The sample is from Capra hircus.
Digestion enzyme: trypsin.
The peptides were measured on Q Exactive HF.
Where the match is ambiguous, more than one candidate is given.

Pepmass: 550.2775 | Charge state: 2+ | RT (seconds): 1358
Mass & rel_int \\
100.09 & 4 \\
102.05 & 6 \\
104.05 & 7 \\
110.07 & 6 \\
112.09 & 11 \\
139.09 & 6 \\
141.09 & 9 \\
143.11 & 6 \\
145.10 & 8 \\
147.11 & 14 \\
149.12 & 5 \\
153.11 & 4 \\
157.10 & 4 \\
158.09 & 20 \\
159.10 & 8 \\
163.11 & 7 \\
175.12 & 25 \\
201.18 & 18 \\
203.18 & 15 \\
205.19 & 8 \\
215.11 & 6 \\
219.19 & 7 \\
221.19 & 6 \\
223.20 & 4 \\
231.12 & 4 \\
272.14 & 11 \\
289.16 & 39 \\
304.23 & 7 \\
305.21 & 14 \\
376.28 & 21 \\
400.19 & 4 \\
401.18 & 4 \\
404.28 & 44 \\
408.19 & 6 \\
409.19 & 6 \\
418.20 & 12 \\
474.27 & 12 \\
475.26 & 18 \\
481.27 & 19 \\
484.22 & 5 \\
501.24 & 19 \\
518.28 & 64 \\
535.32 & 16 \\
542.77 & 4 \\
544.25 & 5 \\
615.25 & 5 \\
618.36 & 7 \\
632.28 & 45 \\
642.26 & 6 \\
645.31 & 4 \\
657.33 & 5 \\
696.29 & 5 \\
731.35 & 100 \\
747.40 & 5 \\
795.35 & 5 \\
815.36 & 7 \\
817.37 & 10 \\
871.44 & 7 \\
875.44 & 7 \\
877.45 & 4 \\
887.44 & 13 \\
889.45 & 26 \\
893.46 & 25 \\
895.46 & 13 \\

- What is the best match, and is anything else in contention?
  [iTRAQ8plex]-VMM[Oxidation]EGGR
Posterior probability: 95%
Other candidates: n/a

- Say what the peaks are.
  y1 = 175.12; y3 = 289.16; y4 = 418.20; y6 = 696.29; b1 = 404.28; b2 = 535.32; y1-NH3 = 158.09; y2-NH3 = 215.11; y3-NH3 = 272.14; y4-H2O = 400.19; y4-NH3 = 401.18; y5-CH4SO = 501.24; y6-CH4SO = 632.28; b3-CH4SO = 618.36; b4-CH4SO = 747.40; a1 = 376.28; p-CH4SO++ = 518.28; immonium E = 102.05; immonium M = 104.05; immonium R-NH3 = 112.09

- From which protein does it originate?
  Polyadenylate-binding protein (PABPC1, A0A452FUU1), residues 325 to 331 (shared; other genes: 2).

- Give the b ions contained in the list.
  b1 and b2.

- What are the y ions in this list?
  y1, y3, y4 and y6.